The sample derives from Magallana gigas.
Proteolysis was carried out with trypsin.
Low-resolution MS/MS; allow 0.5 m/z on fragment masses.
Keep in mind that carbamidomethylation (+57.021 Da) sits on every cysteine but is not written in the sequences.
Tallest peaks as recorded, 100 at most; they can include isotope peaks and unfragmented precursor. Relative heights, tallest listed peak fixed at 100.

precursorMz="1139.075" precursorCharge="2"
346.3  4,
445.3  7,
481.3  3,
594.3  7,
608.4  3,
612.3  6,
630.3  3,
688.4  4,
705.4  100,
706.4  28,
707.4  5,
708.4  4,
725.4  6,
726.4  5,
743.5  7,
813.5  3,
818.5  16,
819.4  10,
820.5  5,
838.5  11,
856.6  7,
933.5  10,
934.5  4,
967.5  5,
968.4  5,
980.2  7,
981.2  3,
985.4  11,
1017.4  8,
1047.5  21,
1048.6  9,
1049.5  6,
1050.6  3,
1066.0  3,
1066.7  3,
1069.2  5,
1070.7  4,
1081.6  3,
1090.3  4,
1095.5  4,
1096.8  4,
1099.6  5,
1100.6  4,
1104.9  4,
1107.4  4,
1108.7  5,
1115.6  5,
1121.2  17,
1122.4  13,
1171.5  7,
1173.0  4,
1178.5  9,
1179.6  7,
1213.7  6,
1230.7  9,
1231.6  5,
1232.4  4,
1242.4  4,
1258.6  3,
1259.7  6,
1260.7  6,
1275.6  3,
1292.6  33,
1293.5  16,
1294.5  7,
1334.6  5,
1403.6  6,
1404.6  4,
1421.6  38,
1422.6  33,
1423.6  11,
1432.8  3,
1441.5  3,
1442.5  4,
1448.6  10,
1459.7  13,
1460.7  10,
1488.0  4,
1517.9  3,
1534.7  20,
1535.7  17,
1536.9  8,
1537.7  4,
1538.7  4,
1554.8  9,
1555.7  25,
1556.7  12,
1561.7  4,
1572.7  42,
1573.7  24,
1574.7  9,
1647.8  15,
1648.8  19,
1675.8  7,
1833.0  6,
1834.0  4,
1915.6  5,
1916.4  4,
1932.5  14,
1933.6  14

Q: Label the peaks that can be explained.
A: 346.3 y(3) +QAK | 445.3 y(4) +V | 608.4 y(5) +Y | 705.4 y(6) +P | 818.5 y(7) +L | 933.5 y(8) +D | 1047.5 y(9) +N | 1178.5 y(10) +M | 1292.6 y(11) +N | 1421.6 y(12) +E | 1534.7 y(13) +I | 1647.8 y(14) +L | 1095.5 y(20)^2 | 630.3 b(7) | 743.5 b(8) +L | 985.4 b(10) +IE | 1099.6 b(11) +N | 1230.7 b(12) +M | 1459.7 b(14) +ND | 1572.7 b(15) +L | 688.4 y(6)-NH3 | 1275.6 y(11)-NH3 | 1403.6 y(12)-H2O | 612.3 b(7)-H2O | 725.4 b(8)-H2O | 838.5 b(9)-H2O | 967.5 b(10)-H2O | 1081.6 b(11)-H2O | 1554.8 b(15)-H2O | 1555.7 b(15)-NH3 | 706.4 y(6)+i | 819.4 y(7)+i | 934.5 y(8)+i | 1048.6 y(9)+i | 1100.6 b(11)+i | 1179.6 y(10)+i | 1231.6 b(12)+i | 1293.5 y(11)+i | 1422.6 y(12)+i | 1460.7 b(14)+i | 1535.7 y(13)+i | 1556.7 b(15)-NH3+i | 1573.7 b(15)+i | 1648.8 y(14)+i

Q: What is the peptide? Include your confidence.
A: SAGVDSILIENMNDLPYVQAK
Posterior probability: 99%

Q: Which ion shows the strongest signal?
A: The ion y(6) accounts for m/z 705.4: the last 6 residues (PYVQAK), charge 1+.

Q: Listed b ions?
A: b7, b8, b10, b11, b12, b14 and b15.

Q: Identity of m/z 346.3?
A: You are looking at y(3) at m/z 346.3, which corresponds to the last 3 residues (QAK), charge 1+.